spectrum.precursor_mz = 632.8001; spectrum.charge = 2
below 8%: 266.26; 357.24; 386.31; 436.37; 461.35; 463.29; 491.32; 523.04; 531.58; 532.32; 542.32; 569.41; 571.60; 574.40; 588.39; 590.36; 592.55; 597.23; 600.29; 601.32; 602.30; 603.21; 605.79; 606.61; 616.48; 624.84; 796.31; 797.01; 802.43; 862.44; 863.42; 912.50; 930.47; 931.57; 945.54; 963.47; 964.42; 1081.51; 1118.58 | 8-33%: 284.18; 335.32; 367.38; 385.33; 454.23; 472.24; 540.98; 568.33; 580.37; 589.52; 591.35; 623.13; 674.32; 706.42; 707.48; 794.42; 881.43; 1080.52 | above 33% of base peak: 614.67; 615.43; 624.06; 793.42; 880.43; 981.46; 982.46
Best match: SPVTSSDQQSTK (prob. 90%)
Mods: none
Calculated mass: 1263.5943 Da
Precursor error: -6.8 ppm
Intensity explained: 70%
Backbone bonds with an ion: 10 of 11
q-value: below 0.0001
Assignments: 335.32 y3 | 463.29 y4 | 591.35 y5 | 706.42 y6 | 793.42 y7 | 880.43 y8 | 981.46 y9 | 491.32 y9^2+ | 1080.52 y10 | 540.98 y10^2+ | 589.52 y11^2+ | 284.18 b3 | 385.33 b4 | 472.24 b5 | 674.32 b7 | 802.43 b8 | 930.47 b9 | 1118.58 b11 | 574.40 y5-NH3 | 862.44 y8-H2O | 863.42 y8-NH3 | 963.47 y9-H2O | 580.37 y11-H2O^2+ | 266.26 b3-H2O | 454.23 b5-H2O | 912.50 b9-H2O | 357.24 a4 | 624.06 precursor-H2O^2+ | 386.31 b4 iso1 | 592.55 y5 iso1 | 707.48 y6 iso1 | 794.42 y7 iso1 | 881.43 y8 iso1 | 931.57 b9 iso1 | 982.46 y9 iso1 | 1081.51 y10 iso1

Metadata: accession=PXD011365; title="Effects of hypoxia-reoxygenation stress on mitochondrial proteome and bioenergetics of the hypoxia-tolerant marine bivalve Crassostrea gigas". Organism: Magallana gigas. Gill mitochondria isolated; total proteins separated by 1D PAGE and in-gel trypsin digested (LTQ Orbitrap Classic), or phosphoproteins enriched with Pro-Q Diamond, short 1D PAGE cleanup, in-gel digestion, StageTips; C18 nanoLC, data-dependent CID MS/MS on LTQ Orbitrap Velos. The peptides come from proteins digested with trypsin. Fragment tolerance: 0.5 m/z.